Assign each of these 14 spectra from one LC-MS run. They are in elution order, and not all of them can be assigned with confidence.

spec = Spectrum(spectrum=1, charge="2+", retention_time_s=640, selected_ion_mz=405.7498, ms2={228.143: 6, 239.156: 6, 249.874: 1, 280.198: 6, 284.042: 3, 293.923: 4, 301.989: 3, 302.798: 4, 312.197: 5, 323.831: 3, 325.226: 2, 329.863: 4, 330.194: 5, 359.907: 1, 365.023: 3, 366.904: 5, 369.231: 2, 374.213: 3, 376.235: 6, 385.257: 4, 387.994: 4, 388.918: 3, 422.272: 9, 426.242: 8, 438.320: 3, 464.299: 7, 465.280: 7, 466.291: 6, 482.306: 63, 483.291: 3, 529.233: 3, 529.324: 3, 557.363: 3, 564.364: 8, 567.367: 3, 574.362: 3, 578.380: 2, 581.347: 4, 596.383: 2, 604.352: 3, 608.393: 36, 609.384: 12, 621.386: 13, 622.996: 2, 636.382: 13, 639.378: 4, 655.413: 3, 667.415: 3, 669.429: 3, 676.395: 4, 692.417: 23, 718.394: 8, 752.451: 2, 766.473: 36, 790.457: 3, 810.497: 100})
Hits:
#1 TARPPLR [0.55]
What each peak is:
385.26,y3
482.31,y4
426.24,b4
636.38,b6
464.30,y4-H2O
465.28,y4-NH3
621.39,y5-NH3
692.42,y6-NH3
810.50,precursor

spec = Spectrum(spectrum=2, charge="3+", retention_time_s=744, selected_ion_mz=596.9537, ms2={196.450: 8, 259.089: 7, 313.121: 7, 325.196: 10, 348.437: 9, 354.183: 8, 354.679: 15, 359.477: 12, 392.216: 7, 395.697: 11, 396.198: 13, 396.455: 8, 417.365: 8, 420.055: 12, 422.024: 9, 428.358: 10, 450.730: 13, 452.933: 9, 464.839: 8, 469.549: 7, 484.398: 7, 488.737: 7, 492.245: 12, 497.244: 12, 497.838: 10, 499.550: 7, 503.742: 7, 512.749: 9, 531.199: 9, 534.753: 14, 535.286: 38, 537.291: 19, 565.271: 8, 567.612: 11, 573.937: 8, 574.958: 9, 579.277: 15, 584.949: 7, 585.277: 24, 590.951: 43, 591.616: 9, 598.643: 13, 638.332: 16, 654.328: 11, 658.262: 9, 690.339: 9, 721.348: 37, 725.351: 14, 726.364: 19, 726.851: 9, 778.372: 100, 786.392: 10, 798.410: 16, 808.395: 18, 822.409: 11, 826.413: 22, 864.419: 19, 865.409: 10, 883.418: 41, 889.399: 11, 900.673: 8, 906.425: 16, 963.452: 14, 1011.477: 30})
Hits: unidentified

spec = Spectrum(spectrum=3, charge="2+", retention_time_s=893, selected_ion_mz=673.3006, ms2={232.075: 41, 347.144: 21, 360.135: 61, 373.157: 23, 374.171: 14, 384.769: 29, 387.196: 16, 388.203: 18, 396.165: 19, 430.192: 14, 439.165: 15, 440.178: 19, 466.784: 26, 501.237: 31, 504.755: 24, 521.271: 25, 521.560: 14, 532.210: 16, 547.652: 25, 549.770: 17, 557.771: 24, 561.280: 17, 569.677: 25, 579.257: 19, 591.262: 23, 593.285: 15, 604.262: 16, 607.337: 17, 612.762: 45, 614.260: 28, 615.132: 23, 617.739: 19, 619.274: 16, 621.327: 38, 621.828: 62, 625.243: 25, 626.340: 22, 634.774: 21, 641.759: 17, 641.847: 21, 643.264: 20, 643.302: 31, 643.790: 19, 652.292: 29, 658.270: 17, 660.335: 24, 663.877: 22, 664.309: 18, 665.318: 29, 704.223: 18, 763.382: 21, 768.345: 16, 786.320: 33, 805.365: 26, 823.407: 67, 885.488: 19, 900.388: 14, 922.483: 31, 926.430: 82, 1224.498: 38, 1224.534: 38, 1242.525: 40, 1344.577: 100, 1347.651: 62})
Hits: not identified

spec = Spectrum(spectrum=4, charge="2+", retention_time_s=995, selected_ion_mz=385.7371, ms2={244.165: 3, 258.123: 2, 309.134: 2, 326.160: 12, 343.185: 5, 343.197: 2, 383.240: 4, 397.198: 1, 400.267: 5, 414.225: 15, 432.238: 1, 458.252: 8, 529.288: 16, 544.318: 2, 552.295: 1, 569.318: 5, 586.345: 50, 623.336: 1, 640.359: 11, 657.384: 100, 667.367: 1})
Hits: unknown

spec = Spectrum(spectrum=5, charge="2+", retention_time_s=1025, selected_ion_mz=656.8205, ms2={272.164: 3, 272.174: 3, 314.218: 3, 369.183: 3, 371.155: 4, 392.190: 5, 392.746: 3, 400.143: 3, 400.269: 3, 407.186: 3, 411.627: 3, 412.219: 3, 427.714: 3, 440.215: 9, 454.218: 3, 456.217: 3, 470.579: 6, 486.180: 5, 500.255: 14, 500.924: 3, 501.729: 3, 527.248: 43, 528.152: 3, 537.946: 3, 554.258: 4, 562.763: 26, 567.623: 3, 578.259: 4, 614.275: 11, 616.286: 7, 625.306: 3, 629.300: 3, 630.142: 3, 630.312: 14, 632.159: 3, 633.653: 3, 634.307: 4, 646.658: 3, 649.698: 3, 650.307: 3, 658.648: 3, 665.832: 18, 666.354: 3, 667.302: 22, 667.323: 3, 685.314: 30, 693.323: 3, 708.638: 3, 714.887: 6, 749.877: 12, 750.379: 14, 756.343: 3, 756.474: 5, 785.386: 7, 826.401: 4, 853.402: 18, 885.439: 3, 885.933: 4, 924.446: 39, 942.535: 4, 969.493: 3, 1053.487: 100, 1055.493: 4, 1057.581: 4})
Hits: none found
Part of the spectrum fits: APEAASSAPAAEAAPASDDGEEVKKPR, charge 4, m/z 656.32; its peaks: y2 272.17, y3 400.27, b5 440.22, b6 527.25, b7 614.28, b8 685.31, y6 756.47, b10 853.40, b11 924.45, y8 942.54, b12 1053.49

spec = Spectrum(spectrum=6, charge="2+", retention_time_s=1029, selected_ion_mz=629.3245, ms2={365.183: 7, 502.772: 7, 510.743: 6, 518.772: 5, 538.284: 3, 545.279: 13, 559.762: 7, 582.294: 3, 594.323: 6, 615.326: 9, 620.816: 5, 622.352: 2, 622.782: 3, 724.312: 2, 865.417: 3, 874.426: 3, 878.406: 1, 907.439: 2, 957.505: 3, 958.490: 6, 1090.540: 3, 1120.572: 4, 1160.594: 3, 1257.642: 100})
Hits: unknown

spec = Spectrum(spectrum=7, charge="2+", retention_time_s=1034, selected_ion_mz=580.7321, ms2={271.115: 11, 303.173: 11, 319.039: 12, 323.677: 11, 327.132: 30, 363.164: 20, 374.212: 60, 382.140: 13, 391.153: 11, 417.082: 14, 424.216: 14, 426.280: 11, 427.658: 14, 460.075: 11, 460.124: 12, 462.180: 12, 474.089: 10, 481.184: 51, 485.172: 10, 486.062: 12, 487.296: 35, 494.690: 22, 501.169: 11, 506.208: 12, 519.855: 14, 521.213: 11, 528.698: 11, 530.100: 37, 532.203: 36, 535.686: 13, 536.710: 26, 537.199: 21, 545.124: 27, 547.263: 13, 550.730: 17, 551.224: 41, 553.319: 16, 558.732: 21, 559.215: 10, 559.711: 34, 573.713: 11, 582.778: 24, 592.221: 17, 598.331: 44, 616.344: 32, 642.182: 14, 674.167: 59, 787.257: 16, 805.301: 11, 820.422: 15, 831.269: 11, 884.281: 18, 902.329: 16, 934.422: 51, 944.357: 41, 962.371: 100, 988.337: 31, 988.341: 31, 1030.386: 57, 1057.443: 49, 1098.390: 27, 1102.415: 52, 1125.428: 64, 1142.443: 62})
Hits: none found

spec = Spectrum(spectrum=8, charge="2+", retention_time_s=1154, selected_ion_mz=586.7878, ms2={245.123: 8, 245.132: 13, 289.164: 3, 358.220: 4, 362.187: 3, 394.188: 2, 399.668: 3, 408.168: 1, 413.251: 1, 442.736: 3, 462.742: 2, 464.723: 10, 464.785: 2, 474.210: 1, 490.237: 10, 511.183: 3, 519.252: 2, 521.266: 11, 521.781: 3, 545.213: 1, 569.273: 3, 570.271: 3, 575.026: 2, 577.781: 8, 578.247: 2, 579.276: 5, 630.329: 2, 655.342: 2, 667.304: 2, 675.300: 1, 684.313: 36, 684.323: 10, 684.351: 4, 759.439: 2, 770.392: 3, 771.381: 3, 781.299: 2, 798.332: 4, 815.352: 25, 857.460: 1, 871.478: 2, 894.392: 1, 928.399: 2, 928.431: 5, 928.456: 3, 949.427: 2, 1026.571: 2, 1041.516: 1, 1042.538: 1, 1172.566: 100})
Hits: none found

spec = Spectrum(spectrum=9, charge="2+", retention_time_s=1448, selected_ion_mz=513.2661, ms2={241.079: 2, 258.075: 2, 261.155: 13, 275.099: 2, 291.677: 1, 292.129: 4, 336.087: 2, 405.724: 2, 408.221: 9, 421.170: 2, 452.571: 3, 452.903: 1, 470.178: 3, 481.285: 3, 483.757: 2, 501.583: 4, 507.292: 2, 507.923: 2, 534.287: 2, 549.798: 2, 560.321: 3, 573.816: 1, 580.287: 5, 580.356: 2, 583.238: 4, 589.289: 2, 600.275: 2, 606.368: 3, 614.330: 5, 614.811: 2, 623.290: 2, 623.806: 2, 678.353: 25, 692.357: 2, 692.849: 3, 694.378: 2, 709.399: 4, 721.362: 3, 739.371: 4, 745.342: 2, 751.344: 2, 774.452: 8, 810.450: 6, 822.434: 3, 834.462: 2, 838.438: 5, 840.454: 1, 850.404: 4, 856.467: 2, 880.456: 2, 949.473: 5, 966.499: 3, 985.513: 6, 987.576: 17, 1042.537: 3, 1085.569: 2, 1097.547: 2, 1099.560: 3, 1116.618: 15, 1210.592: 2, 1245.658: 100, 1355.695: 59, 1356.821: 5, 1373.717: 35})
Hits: no confident match
Part of the spectrum fits: YQEEGRPAVVFGGK, charge 3, m/z 512.93; its peaks: y3 261.16, b2 292.13, y4 408.22, b3 421.17, y5 507.29, y8 774.45, y10 987.58, y11 1116.62, y12 1245.66, y13 1373.72

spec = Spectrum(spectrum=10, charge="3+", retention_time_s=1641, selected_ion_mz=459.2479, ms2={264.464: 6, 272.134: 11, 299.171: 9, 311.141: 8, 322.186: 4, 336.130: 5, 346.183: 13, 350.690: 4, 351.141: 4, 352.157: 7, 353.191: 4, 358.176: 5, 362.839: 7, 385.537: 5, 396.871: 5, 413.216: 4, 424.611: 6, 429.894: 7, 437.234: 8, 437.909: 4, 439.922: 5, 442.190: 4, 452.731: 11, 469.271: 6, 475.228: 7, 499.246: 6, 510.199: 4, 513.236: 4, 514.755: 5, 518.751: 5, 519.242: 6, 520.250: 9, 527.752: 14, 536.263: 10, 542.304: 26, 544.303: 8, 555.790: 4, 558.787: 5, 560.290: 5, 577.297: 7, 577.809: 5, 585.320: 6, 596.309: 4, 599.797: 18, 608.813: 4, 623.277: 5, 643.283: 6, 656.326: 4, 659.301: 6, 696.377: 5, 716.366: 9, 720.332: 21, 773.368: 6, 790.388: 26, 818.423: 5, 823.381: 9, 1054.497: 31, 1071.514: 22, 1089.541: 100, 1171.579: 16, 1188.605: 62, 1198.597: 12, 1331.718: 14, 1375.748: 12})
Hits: none found

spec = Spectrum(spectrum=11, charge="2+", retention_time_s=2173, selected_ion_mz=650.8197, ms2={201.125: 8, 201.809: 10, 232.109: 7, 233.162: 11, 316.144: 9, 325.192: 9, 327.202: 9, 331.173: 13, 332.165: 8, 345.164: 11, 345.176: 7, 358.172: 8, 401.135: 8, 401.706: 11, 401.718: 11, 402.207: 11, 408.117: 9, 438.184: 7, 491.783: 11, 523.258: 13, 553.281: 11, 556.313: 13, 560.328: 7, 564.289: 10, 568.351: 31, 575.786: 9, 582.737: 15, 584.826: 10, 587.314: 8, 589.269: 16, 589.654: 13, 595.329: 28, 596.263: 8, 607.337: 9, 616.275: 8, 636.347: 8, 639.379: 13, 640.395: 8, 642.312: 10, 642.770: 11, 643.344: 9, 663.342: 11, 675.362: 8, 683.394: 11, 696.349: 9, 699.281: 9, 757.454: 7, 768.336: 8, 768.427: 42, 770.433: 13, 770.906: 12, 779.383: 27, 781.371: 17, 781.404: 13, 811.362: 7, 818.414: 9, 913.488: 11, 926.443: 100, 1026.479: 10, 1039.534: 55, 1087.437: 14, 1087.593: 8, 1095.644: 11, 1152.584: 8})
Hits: no confident match

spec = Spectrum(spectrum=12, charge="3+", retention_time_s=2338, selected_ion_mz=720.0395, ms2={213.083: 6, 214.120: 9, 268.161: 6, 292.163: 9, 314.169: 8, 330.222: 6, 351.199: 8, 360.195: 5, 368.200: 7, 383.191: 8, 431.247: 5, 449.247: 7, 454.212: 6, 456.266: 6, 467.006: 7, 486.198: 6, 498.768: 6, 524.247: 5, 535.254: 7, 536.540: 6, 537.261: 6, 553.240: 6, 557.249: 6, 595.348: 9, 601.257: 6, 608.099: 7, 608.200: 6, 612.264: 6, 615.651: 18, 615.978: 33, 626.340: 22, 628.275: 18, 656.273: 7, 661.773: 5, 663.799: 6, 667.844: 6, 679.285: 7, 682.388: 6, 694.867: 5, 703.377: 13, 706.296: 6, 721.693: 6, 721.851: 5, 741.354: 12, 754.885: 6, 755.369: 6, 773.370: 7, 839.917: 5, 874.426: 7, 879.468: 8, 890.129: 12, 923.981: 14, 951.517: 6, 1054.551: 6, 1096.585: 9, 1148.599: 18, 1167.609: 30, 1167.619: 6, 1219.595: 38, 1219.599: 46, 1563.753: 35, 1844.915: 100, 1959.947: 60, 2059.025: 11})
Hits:
#1 VVDPAIC[+57.0215]ALPEDAQADFAKK [0.40]
What each peak is:
1219.60,y11
1563.75,y14
874.43,y16^2
1844.92,y17
1959.95,y18
2059.03,y19
314.17,b3
595.35,b6
755.37,b7
773.37,y14-H2O^2
383.19,internal-VDPA
612.26,internal-PEDAQA

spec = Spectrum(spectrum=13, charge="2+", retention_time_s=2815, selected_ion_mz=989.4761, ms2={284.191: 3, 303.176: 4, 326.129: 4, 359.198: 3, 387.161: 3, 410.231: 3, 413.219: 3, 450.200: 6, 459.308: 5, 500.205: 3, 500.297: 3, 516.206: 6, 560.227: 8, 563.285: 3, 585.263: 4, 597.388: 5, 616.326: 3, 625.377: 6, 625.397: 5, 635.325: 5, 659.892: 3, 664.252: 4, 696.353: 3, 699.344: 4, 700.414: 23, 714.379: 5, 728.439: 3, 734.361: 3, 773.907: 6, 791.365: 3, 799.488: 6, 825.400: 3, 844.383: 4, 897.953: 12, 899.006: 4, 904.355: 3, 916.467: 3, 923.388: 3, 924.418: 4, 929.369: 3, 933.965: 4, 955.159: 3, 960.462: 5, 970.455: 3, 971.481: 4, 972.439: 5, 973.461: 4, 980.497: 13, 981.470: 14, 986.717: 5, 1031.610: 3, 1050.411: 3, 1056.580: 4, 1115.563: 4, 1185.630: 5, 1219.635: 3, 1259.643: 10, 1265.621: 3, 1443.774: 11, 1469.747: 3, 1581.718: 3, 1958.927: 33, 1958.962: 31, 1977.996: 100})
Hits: no reliable match

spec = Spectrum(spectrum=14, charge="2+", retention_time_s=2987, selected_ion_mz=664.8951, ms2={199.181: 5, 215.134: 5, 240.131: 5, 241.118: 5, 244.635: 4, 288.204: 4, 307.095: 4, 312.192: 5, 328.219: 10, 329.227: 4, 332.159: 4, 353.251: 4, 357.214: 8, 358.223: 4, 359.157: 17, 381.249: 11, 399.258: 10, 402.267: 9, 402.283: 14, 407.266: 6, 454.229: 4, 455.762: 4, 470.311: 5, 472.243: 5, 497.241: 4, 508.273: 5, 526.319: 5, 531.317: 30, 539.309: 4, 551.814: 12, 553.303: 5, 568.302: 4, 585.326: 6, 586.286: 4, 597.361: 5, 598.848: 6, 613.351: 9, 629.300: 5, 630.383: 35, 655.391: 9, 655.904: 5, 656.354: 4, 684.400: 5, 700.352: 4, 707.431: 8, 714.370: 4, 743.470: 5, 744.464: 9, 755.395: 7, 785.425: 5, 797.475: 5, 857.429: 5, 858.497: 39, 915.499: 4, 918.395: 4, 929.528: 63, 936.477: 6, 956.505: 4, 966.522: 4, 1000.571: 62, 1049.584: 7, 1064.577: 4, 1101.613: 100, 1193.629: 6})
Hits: unknown
Part of the spectrum fits: LITAADLVEGVVK, charge 2, m/z 664.39; its peaks: b4 399.26, y5 531.32, b6 585.33, y6 630.38, y7 743.47, b8 797.48, y8 858.50, y9 929.53, y10 1000.57, y11 1101.61

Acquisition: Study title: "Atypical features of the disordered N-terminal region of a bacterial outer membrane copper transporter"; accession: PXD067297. Organism(s): Caulobacter vibrioides NA1000. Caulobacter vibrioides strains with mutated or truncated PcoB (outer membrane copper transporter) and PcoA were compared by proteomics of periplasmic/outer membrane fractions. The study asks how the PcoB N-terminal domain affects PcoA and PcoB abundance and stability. Conditions of this sample: strain: NA1000; medium: PYE. Protease used: trypsin. Instrument used: timsTOF Pro.